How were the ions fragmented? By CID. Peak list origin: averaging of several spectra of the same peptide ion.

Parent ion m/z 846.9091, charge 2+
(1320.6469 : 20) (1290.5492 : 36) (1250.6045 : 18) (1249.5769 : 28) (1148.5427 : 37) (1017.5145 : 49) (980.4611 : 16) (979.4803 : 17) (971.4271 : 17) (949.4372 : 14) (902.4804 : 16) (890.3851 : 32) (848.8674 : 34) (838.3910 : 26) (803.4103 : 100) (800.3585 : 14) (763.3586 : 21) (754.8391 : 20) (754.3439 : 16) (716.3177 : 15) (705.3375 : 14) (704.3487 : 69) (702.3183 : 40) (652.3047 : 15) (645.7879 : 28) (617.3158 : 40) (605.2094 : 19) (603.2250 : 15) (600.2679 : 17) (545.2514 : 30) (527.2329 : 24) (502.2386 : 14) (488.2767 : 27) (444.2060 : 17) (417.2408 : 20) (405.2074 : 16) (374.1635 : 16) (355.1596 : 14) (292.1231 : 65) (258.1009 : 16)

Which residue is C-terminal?
R, that is, arginine.

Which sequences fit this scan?
SVGEATMDVVSEAELR
Reliability: 99%

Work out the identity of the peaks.
* 258.1009 = int(GEA)
* 355.1596 = b4-18
* 417.2408 = y3
* 444.2060 = b5
* 488.2767 = y4
* 527.2329 = b6-18
* 545.2514 = b6
* 617.3158 = y5
* 652.3047 = y12-17^2+
* 704.3487 = y6
* 716.3177 = y13-18^2+
* 803.4103 = y7
* 838.3910 = parent-17^2+
* 890.3851 = b9
* 902.4804 = y8
* 971.4271 = b10-18
* 1017.5145 = y9
* 1148.5427 = y10
* 1249.5769 = y11
* 1320.6469 = y12

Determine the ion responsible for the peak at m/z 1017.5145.
For m/z 1017.5145, the assignment is y9: the last 9 residues (DVVSEAELR), charge 1+.

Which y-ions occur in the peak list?
y3, y4, y5, y6, y7, y8, y9, y10, y11 and y12.

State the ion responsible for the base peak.
m/z 803.4103 is assigned as y7, that is, the last 7 residues (VSEAELR), charge 1+.

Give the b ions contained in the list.
b5, b6 and b9.